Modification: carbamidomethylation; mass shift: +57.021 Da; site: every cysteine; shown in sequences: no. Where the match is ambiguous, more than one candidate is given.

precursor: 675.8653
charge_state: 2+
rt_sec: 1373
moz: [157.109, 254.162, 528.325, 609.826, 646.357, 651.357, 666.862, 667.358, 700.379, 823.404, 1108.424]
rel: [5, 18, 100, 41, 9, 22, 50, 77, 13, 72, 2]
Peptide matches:
1. RPGKPDGDKPAGR, 90%
Modified residues: none
Monoisotopic mass: 1349.7164 Da
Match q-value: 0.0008
From protein: Pseudouridine synthase (rluB, A0A140FWP7)
Protein positions: 336-348
Order not shown by the fragments: R1-P2, G3-D6, G7-D8, K9-R13
What each peak is: 528.325 (y5), 667.358 (precursor-NH3++), 823.404 (b8), 666.862 (precursor-H2O++), 651.357 (b6), 254.162 (b2), 700.379 (y7), 157.109 (y1-H2O)

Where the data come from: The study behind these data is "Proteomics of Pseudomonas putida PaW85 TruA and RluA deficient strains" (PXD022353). Derived from Pseudomonas putida KT2440. Sample conditions: strain: PaW85 (KT2440 isogenic); material: whole cells; genotype: wild type; medium: M9 glucose + casamino acids; time: mid-log phase. Digestion protease: trypsin. Instrument: LTQ Orbitrap XL.